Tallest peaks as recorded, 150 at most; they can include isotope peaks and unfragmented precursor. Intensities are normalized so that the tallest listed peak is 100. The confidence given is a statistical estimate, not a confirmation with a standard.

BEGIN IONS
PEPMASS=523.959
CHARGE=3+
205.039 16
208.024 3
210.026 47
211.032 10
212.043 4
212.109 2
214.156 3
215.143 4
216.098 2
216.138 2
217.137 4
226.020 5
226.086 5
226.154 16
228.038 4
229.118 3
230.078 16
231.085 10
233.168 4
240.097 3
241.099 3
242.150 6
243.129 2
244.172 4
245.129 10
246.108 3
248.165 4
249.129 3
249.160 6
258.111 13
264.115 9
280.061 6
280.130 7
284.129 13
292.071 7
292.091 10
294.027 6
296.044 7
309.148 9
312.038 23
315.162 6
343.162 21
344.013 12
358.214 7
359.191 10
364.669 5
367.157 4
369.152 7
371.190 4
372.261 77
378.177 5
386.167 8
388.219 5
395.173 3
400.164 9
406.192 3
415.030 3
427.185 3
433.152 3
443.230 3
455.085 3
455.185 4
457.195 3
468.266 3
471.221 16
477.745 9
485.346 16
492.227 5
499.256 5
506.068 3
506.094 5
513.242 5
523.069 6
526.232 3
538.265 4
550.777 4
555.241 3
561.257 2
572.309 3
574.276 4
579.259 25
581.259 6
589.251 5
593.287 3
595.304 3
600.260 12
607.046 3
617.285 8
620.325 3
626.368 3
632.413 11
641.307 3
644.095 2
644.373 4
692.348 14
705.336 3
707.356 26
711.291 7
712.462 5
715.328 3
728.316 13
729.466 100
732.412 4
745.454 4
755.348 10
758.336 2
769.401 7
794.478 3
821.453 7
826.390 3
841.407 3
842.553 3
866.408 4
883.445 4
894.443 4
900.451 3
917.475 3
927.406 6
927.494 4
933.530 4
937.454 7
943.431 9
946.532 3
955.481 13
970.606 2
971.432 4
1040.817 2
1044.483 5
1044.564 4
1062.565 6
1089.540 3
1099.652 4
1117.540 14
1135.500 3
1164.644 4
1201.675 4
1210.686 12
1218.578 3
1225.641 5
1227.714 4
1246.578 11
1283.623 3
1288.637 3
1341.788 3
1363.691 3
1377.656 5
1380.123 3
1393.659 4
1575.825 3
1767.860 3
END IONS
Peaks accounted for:
729.466 → y6
372.261 → y3
343.162 → b3
471.221 → b4
230.078 → b2
485.346 → y4
728.316 → b6
1210.686 → y10-NH3
600.260 → b5
632.413 → y5
386.167 → internal QEQ
711.291 → b6-NH3
358.214 → internal LPF
315.162 → a3
499.256 → internal LQEQ
1227.714 → y10
1099.652 → y9
842.553 → y7
841.407 → b7
970.606 → y8
Putative peptide: NDLQEQLPFIPKK
Confidence in the match: very strong, 99%
Mods: none | Elemental formula: C72H116N18O21 | Calculated mass: 1568.8562 Da | Explained intensity: 31% | Backbone bonds with an ion: 9 of 12 | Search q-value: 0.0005 | From protein: Large ribosomal subunit protein mL49 (IMG2, P25642) | Position in protein: 105-117 | Precursor neutral mass: 1568.855 Da

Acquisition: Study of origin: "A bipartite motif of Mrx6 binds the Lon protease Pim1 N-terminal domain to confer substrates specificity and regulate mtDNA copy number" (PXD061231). Source organism: Saccharomyces cerevisiae. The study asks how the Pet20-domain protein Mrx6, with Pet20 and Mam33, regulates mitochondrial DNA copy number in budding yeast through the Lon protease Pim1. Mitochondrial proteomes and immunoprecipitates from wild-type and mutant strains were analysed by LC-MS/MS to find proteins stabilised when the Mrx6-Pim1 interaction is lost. Conditions of this sample: material: mitochondria. Peptides were generated by digestion with trypsin. MS instrument: impact II. Where isotope peaks gave a fragment's charge, it was converted to its singly charged m/z.